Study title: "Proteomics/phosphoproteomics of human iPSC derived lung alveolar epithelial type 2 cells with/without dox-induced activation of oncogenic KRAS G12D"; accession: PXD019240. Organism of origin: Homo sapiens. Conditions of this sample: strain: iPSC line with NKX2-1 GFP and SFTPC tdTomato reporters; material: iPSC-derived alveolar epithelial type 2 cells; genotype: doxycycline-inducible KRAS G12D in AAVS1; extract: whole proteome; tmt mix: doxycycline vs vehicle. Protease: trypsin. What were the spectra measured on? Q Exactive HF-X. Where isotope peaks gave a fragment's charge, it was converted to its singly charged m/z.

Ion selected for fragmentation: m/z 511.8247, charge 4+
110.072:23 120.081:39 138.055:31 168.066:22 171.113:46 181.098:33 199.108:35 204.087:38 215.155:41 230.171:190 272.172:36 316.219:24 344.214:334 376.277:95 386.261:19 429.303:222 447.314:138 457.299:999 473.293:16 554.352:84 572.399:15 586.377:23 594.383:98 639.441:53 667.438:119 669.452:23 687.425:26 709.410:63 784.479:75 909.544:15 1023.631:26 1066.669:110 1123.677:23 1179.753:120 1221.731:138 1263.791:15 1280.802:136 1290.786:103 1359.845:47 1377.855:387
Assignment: (tmt)-NIPIPTLK(tmt)DFAK(tmt) 0.99
Modifications: a TMT 6/10/11-plex tag on the N-terminus, a TMT 6/10/11-plex tag on K8 and a TMT 6/10/11-plex tag on K12 | Intensity explained: 87% | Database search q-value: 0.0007 | Protein match: Tropomodulin-3 (TMOD3, Q9NYL9) | Protein's organism: Homo sapiens | Order taken from the database: none
Peak labels: 376.277 (y1), 447.314 (y2), 594.383 (y3), 709.410 (y4), 1066.669 (y5), 1179.753 (y6), 1280.802 (y7), 1377.855 (y8), 344.214 (b1), 457.299 (b2), 554.352 (b3), 667.438 (b4), 1359.845 (y8-H2O), 316.219 (a1), 429.303 (a2), 639.441 (a4), 171.113 (int(PT-CO)), 181.098 (int(PT-H2O)), 199.108 (int(PT)), 473.293 (int(K(tmt)D)), 572.399 (int(TLK(tmt))), 586.377 (int(LK(tmt)D)), 669.452 (int(PTLK(tmt))), 687.425 (int(TLK(tmt)D)), 784.479 (int(PTLK(tmt)D)), 120.081 (imm F), 230.171 (whole tag)